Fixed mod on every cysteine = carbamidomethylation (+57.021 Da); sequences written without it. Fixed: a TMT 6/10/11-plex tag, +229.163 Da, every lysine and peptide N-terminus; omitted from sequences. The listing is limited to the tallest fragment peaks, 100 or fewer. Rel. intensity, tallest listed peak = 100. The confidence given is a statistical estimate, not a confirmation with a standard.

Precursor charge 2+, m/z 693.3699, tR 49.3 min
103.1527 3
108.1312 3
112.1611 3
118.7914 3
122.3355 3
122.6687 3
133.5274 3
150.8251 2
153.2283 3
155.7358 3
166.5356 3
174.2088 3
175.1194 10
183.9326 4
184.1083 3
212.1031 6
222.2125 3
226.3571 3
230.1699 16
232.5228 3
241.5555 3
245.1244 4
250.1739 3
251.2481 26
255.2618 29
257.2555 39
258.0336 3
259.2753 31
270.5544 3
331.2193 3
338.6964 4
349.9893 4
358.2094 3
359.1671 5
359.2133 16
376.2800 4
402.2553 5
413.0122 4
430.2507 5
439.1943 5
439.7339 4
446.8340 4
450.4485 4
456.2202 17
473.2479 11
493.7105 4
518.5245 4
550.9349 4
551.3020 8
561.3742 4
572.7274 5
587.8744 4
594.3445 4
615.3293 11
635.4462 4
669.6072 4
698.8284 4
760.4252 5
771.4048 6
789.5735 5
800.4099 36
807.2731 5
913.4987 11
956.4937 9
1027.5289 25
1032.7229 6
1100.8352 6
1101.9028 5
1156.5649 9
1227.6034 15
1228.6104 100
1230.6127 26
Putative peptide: EAANAGGIPNSR (confidence 0.99)
Modified residues: only the fixed ones
Elemental formula: C54[13C]4H97N18[15N]O20
Cleavages seen: 6 of 11
Protein match: Heat shock 70 kDa protein 12B (MGAL_10B074474, A0A8B6GHH8)
Protein's organism: Mytilus galloprovincialis
Peak assignments: 175.1194 (y1), 230.1699 (cleaved tag), 245.1244 (y2-NH3), 331.2193 (a1), 359.1671 (y3-NH3), 359.2133 (b1), 402.2553 (a2), 430.2507 (b2), 456.2202 (y4-NH3), 473.2479 (y4), 615.3293 (b4), 771.4048 (y8), 800.4099 (b7), 913.4987 (b8), 956.4937 (y10), 1027.5289 (y11)

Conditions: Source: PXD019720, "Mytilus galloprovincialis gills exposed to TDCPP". Taxonomy: Mytilus galloprovincialis. Recorded for this sample: run type: fraction series; material: gills; mixed conditions: control, solvent control (acetone) and TDCPP 10 µg/L at 7 and 28 days; extract: high pH reversed-phase peptide fraction; fraction: fraction 2. Digestion protease: trypsin. Note that the instrument was LTQ Orbitrap Elite.